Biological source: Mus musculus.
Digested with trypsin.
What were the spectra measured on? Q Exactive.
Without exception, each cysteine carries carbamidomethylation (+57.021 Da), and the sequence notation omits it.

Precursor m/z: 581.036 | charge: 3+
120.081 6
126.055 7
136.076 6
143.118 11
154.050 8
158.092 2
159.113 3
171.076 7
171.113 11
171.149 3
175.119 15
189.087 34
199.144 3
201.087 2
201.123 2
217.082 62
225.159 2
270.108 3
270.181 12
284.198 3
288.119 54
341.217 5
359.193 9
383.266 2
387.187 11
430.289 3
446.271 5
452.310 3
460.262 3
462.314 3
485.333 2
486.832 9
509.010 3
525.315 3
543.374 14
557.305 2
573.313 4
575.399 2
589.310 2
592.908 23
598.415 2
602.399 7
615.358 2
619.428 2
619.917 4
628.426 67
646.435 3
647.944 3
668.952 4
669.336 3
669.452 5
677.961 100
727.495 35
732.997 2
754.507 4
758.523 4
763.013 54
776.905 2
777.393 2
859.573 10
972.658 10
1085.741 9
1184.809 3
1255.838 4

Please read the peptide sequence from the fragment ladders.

For precursor m/z 581.036 and charge 3+: neutral mass 1740.086 Da.

With water plus a proton (19.018) as the starting point, the y ladder from the C-terminus reads:
y1 175.119: +156.101 = R
y? 446.271: +271.152 = residues not identified by this step
y? 602.399: +156.128 = K(+28.03)
y? 758.523: +156.124 = K(+28.03)
y? 859.573: +101.050 = T
y? 972.658: +113.085 = L/I
y? 1085.741: +113.083 = L/I
y? 1184.809: +99.068 = V
y? 1255.838: +71.029 = A
The last y ion falls 485.26 short of MH+, which corresponds to residues not identified by this step

b series, N-terminal residue first, counted from a proton (1.007):
b2 217.082: +216.075 = perhaps D + T, or E + S (order unknown)
b3 288.119: +71.037 = A
b4 387.187: +99.068 = V

The complement of y 1255.838 lies 99.08 from b 387.187: V

What the steps support is [216.075]AVVAVLLTK[Dimethyl]K[Dimethyl][271.152]R; they leave the rest open. Each L may be isoleucine.

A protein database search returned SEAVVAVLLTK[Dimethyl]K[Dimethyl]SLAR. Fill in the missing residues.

216.075 Da is SE, whose residues add up to 216.075.
271.152 Da is SLA, whose residues add up to 271.153.
Whole peptide: calculated 1740.087 Da, measured 1740.086.

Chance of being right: 90%
Identified fragments: {"internal AV-CO": 143.118, "y1-NH3": 158.092, "internal AV": 171.113, "internal VV-CO": 171.149, "y1": 175.119, "a2": 189.087, "internal VV": 199.144, "internal EA": 201.087, "internal SL": 201.123, "b2": 217.082, "b3-H2O": 270.108, "internal AVV": 270.181, "internal AVL": 284.198, "b3": 288.119, "internal AVVA": 341.217, "a4": 359.193, "internal VAVL": 383.266, "b4": 387.187, "y7²⁺": 430.289, "y4": 446.271, "y13³⁺": 485.333, "y8²⁺": 486.832, "y14³⁺": 509.010, "y9²⁺": 543.374, "y10²⁺": 592.908, "y5": 602.399, "y11-NH3²⁺": 619.917, "y11²⁺": 628.426, "y12-H2O²⁺": 668.952, "y12-NH3²⁺": 669.452, "y12²⁺": 677.961, "y13²⁺": 727.495, "y14-NH3²⁺": 754.507, "y6": 758.523, "y14²⁺": 763.013, "y7": 859.573, "y8": 972.658, "y9": 1085.741, "y10": 1184.809, "y11": 1255.838}